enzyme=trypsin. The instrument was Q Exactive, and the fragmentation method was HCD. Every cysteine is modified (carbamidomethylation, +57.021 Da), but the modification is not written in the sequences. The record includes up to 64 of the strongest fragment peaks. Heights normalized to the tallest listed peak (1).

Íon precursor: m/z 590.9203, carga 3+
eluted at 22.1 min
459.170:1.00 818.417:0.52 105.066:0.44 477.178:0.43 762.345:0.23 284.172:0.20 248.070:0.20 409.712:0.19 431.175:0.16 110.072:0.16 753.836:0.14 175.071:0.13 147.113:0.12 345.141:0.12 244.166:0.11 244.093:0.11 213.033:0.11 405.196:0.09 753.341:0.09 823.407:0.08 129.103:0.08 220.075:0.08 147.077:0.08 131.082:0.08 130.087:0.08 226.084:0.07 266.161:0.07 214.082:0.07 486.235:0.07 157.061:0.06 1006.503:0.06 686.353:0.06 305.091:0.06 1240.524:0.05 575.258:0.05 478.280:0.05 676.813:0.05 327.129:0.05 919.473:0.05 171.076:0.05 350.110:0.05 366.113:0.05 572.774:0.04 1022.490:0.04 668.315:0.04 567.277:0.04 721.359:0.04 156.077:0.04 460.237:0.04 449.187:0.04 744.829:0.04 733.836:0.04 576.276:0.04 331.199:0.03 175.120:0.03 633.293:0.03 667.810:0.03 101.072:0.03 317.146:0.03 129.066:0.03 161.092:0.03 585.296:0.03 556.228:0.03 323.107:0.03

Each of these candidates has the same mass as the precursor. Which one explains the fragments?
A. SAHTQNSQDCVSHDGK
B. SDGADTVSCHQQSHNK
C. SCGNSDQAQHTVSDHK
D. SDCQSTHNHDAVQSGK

C

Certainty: secure
Marked peaks: imm Q = 101.072, imm H = 110.072, y(1)-H2O = 129.103, y(1)-NH3 = 130.087, y(1) = 147.113, a(2) = 220.075, b(2) = 248.070, y(2)-H2O = 266.161, y(2) = 284.172, b(3) = 305.091, y(4) = 486.235, y(10)-NH3++ = 567.277, y(5) = 585.296, y(11)++ = 633.293, y(12)-H2O++ = 667.810, y(12)-H2O++ M+1 = 668.315, y(12)++ = 676.813, y(6) = 686.353, y(13)++ = 733.836, y(14)-H2O++ = 753.341, y(14)-NH3++ = 753.836, y(14)++ = 762.345, y(7) = 823.407